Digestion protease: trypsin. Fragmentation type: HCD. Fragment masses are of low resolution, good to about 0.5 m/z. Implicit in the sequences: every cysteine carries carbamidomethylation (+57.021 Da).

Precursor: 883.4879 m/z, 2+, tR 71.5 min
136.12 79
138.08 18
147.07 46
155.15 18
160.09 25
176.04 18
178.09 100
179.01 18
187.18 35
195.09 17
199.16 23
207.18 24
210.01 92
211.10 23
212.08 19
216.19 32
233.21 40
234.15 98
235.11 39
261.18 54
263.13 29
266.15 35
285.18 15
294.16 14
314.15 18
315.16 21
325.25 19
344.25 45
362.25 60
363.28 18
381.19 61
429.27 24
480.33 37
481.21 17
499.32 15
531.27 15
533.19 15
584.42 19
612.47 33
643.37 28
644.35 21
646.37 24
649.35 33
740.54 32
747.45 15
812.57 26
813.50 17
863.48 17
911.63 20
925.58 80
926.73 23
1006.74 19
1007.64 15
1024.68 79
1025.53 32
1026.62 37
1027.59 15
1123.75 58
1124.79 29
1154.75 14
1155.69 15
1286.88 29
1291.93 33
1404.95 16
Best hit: FLTIHQGQVVYVFSK
Confidence: near certain
Calculated monoisotopic mass: 1764.9563 Da
Precursor error: +2.8 ppm
Share of listed intensity explained: 55%
Backbone bonds with an ion: 12 of 14
Residues whose order the peaks leave open: F1-L2, G7-Q8
Fragment annotation:
mz,ion
136.12,imm. Y
147.07,y1
233.21,a2
234.15,y2
261.18,b2
344.25,b3-H2O
362.25,b3
363.28,b3 iso1
381.19,y3
480.33,y4
584.42,a5
612.47,b5
643.37,y5
646.37,y11^2
740.54,b6
925.58,b8
926.73,b8 iso1
1006.74,b9-H2O
1024.68,b9
1025.53,b9 iso1
1026.62,y9
1027.59,y9 iso1
1123.75,b10
1124.79,b10 iso1
1154.75,y10
1286.88,b11
1291.93,y11
1404.95,y12